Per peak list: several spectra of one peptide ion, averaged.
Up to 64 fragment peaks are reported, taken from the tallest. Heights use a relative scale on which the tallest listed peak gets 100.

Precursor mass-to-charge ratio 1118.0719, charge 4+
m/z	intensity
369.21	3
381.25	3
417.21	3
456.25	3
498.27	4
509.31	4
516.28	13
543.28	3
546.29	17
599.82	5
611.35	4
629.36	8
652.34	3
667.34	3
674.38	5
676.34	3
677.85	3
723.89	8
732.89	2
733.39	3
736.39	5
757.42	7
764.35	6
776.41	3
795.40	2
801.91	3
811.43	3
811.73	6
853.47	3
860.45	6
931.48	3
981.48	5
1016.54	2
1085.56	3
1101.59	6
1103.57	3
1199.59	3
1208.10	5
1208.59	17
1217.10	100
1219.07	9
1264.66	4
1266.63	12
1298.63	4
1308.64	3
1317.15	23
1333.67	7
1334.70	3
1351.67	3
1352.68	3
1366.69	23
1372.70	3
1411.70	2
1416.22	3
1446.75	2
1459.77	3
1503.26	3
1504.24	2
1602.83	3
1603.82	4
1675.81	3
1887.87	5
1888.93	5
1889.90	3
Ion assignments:
| m/z | ion |
|---|---|
| 381.25 | int PAVL |
| 417.21 | b4 |
| 498.27 | b5-H2O |
| 509.31 | int PAVLQ |
| 516.28 | b5 |
| 546.29 | y5 |
| 611.35 | b6-H2O |
| 629.36 | b6 |
| 674.38 | y6 |
| 757.42 | b7 |
| 811.43 | y7 |
| 811.73 | y22 3+ |
| 931.48 | b9 |
| 981.48 | y17 2+ |
| 1101.59 | b11 |
| 1208.10 | y22-H2O 2+ |
| 1208.59 | y22-NH3 2+ |
| 1217.10 | y22 2+ |
| 1264.66 | b12 |
| 1266.63 | y23 2+ |
| 1298.63 | y11 |
| 1308.64 | b37 3+ |
| 1317.15 | y24 2+ |
| 1333.67 | b13-H2O |
| 1334.70 | b13-H2O M+1 |
| 1351.67 | b13 |
| 1352.68 | b13 M+1 |
| 1366.69 | y25 2+ |
| 1411.70 | y12 |
| 1416.22 | y26 2+ |
| 1446.75 | b14-H2O |
| 1503.26 | y28 2+ |
| 1675.81 | y14 |
| 1887.87 | y16-NH3 |
| 1889.90 | b36-NH3 2+ |
Proposed peptide: TFPAVLQSSGLYSLSSVVTVPSSSLGTQTYIC[Carbamidomethyl]NVNHKPSNTK (0.99)
Modified residues: carbamidomethylation on C32
Cleavages seen: 21 of 41

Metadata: Fragmentation was carried out by HCD.